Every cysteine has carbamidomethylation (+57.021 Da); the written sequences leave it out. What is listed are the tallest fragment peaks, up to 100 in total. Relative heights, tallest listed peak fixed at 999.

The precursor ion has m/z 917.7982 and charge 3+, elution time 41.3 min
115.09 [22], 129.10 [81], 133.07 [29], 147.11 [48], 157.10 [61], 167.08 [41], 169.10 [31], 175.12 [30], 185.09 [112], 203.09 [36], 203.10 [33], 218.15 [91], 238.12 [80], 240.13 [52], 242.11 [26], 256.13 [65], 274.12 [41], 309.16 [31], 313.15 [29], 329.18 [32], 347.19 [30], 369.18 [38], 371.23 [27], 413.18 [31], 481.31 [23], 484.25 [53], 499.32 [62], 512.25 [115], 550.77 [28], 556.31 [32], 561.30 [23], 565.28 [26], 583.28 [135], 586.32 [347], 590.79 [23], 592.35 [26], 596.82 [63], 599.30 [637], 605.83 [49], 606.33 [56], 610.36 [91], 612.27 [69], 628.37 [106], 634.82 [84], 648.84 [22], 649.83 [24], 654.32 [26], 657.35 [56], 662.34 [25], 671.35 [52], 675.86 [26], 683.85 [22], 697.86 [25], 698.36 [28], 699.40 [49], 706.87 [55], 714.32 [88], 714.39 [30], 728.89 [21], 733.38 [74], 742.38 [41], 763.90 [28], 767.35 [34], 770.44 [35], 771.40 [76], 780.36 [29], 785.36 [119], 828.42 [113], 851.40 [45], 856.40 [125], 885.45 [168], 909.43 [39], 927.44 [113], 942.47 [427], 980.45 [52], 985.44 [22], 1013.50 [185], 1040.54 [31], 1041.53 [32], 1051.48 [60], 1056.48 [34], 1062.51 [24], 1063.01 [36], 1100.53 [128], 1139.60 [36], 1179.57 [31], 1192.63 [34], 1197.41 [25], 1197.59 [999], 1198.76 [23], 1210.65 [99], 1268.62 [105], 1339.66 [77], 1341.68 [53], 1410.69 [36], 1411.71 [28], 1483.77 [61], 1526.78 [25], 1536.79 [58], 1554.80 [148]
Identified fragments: 1197.59 y15, 599.30 y15 2+, 942.47 y12, 586.32 y6, 1013.50 y13, 885.45 y11, 1554.80 b18, 1100.53 y14, 828.42 y10, 185.09 internal PS, 628.37 b6, 1268.62 y16, 1210.65 b14, 218.15 y2, 610.36 b6-H2O, 634.82 y16 2+, 129.10 y1-H2O, 238.12 internal APS-H2O, 1339.66 y17, 771.40 y9, 733.38 b17-H2O 2+, 256.13 internal APS, 596.82 b14-H2O 2+, 1483.77 b17, 157.10 internal GV, 1536.79 b18-H2O, 657.35 y7, 606.33 b14 2+ 13C, 706.87 b16 2+, 1341.68 b15, 240.13 b2-H2O, 671.35 b15 2+, 605.83 b14 2+, 147.11 y1, 167.08 internal PS-H2O, 274.12 internal AMA, 742.38 b17 2+, 369.18 internal PAAE, 1410.69 y18, 1063.01 y27 2+ 13C, 203.09 internal AM, 1139.60 b13, 1192.63 b14-H2O, 329.18 y7 2+, 1041.53 b12 13C, 413.18 internal PSGGGG, 1179.57 y15-H2O, 169.10 internal AP, 1040.54 b12, 347.19 y3, 313.15 internal PSAG, 698.36 b16-H2O 2+ 13C, 550.77 y14 2+, 371.23 b3, 242.11 internal PSG, 662.34 b15-H2O 2+, 697.86 b16-H2O 2+, 1062.51 y27 2+, 561.30 b13-H2O 2+
Interpretation: EKLASVPSGGGGVAMAAAPSAGGGGGAPAAEAK, 0.99
Molecular formula: C115H191N35O41S | Mass error: +2.6 ppm | Matched intensity: 76% | Backbone bonds with an ion: 20 of 32 | Protein match: (rape) hypothetical protein (DARMORV10_A07P18340.1, A0A816YQJ6) | Location: 60-92 | Measured neutral mass: 2750.373 Da

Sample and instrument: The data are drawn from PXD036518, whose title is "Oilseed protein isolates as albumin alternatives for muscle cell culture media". The sample: organism: Brassica napus; material: rapeseed protein isolate; extract: alkaline extraction, acid precipitation, soluble at pH 7.2, ultrafiltration 3 kDa. Enzymatic digestion was performed using trypsin. Note that the data were acquired on Orbitrap Exploris 480 with HCD fragmentation.